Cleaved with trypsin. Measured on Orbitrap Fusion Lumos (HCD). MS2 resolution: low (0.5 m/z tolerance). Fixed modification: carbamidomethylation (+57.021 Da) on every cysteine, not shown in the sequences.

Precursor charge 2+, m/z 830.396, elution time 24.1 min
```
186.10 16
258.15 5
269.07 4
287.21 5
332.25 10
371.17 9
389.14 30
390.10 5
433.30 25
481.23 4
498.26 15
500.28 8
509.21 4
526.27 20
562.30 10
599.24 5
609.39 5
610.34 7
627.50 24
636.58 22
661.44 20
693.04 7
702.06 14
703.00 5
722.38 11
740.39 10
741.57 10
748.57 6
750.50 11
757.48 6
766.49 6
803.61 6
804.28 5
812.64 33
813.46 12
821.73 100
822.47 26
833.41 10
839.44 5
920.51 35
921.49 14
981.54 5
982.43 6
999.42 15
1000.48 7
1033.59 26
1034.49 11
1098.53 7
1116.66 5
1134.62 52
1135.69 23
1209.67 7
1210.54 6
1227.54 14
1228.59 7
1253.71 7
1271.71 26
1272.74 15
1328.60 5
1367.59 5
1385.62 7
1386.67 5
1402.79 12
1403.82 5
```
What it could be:
1) CPMHTISGDVETGKK (high)
Mods: only the fixed ones
Molecular formula: C68H114N20O24S2
Calculated monoisotopic mass: 1658.7756 Da
Matched intensity: 79%
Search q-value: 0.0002
Measured neutral mass: 1658.777 Da
Order not fixed by the main ion series: G8-D9
Identified fragments:
```
186.10 16 (?)
258.15 5 (b2)
269.07 4 (?)
287.21 5 (?)
332.25 10 (y3)
371.17 9 (b3-H2O)
389.14 30 (b3)
390.10 5 (b3 13C)
433.30 25 (y4)
481.23 4 (?)
498.26 15 (a4)
500.28 8 (b9(2+))
509.21 4 (b4-NH3)
526.27 20 (b4)
562.30 10 (y5)
599.24 5 (a5)
609.39 5 (b5-H2O)
610.34 7 (?)
627.50 24 (?)
636.58 22 (y12(2+))
661.44 20 (y6)
693.04 7 (?)
702.06 14 (y13(2+))
703.00 5 (?)
722.38 11 (b6-H2O)
740.39 10 (b6)
741.57 10 (y14-H2O(2+))
748.57 6 (?)
750.50 11 (y14(2+))
757.48 6 (?)
766.49 6 (?)
803.61 6 (?)
804.28 5 (?)
812.64 33 (?)
813.46 12 (?)
821.73 100 (precursor-H2O(2+))
822.47 26 (?)
833.41 10 (y8)
839.44 5 (?)
920.51 35 (y9)
921.49 14 (y9 13C)
981.54 5 (b9-H2O)
982.43 6 (b9-NH3)
999.42 15 (b9)
1000.48 7 (b9 13C)
1033.59 26 (y10)
1034.49 11 (y10 13C)
1098.53 7 (b10)
1116.66 5 (y11-H2O)
1134.62 52 (y11)
1135.69 23 (y11 13C)
1209.67 7 (b11-H2O)
1210.54 6 (?)
1227.54 14 (b11)
1228.59 7 (b11 13C)
1253.71 7 (y12-H2O)
1271.71 26 (y12)
1272.74 15 (y12 13C)
1328.60 5 (b12)
1367.59 5 (b13-H2O)
1385.62 7 (b13)
1386.67 5 (b13 13C)
1402.79 12 (y13)
1403.82 5 (y13 13C)
```